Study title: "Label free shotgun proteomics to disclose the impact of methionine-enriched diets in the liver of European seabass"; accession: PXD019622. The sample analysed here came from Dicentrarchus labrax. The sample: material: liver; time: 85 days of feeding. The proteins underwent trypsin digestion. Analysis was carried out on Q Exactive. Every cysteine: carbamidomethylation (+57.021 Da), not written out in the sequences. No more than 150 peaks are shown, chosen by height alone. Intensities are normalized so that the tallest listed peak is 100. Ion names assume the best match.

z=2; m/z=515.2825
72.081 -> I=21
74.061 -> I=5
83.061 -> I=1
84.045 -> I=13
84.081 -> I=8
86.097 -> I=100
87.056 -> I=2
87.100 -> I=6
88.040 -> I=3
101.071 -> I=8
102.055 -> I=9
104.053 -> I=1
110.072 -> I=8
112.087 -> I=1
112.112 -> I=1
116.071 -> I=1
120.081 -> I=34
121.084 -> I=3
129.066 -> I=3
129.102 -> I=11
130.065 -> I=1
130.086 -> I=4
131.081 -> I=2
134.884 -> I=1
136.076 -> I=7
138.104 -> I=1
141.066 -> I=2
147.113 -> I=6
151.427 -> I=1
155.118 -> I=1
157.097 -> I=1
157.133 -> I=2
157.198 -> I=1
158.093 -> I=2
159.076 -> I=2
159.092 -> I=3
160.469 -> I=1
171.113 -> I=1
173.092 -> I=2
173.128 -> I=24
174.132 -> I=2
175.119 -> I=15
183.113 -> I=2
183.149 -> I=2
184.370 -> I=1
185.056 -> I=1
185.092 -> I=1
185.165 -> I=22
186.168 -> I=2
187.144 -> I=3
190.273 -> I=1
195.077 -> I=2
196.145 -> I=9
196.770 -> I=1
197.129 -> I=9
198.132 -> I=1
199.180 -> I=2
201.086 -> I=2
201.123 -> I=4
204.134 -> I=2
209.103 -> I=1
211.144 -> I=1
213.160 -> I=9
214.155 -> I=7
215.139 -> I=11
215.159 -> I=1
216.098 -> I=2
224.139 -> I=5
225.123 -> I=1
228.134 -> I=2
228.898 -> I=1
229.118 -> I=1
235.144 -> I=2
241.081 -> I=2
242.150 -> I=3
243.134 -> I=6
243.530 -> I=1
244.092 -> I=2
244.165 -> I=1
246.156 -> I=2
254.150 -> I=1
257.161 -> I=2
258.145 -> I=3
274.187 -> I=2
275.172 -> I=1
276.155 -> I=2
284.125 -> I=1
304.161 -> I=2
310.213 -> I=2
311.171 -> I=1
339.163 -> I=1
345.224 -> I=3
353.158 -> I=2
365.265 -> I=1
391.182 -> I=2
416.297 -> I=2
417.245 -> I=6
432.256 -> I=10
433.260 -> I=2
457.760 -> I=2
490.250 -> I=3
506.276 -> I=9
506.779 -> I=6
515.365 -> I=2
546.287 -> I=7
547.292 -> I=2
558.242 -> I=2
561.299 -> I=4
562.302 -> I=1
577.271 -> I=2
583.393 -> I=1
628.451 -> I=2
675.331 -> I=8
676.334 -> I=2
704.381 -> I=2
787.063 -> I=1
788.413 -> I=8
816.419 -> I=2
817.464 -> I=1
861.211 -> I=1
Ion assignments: 175.119 = y1; 304.161 = y2; 417.245 = y3; 546.287 = y4; 675.331 = y5; 788.413 = y6; 242.150 = b2; 158.093 = y1-17; 224.139 = b2-18; 225.123 = b2-17; 101.071 = a1; 214.155 = a2; 506.276 = precursor-18^2; 84.045 = imm E-18; 86.097 = imm L/I; 102.055 = imm E; 112.087 = imm R-17; 87.100 = imm L/I+i; 215.159 = a2+i; 506.779 = precursor-18^2+i; 547.292 = y4+i; 676.334 = y5+i
Peptide call: QLIEELER
Chance of being right: 50%
Lower-ranked matches: QLLEELER (50%)
Mass alone cannot separate the I and L versions.